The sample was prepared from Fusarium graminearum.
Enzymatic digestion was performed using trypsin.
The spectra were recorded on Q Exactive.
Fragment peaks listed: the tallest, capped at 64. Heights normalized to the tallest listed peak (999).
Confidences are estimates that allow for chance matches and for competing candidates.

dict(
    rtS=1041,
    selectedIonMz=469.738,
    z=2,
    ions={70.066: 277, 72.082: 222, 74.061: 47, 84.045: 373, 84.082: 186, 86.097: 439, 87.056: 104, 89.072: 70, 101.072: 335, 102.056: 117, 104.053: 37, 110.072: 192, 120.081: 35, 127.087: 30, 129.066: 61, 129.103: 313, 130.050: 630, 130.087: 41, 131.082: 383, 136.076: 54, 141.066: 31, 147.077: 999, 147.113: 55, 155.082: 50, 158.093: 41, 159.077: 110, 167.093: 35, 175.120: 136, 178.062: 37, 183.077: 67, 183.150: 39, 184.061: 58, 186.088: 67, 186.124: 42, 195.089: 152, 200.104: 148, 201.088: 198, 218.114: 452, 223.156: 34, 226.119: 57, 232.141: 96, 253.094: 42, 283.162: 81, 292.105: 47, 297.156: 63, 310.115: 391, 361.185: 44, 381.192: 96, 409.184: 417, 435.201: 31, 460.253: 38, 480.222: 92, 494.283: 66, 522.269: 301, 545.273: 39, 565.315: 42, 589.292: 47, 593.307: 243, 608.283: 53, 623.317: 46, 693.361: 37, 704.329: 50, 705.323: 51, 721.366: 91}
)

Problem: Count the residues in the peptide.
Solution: Residues: 9.

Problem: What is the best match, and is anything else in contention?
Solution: {"GHDVIAQAQ": "99%"}

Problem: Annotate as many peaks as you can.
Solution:
147.08 y1
218.11 y2
195.09 b2
310.12 b3
409.18 b4
522.27 b5
593.31 b6
297.16 b6^2
721.37 b7
361.19 b7^2
129.07 y1-H2O
130.05 y1-NH3
200.10 y2-H2O
201.09 y2-NH3
292.11 b3-H2O
167.09 a2
381.19 a4
565.32 a6
253.09 int(HD)
72.08 Imm-V
84.05 Imm-Q-NH3
86.10 Imm-L/I
101.07 Imm-Q
110.07 Imm-H

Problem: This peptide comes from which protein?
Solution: ATP-dependent RNA helicase eIF4A (FUG_LOCUS477295, A0A2H3FMM2, Gibberella zeae), residues 60 to 68.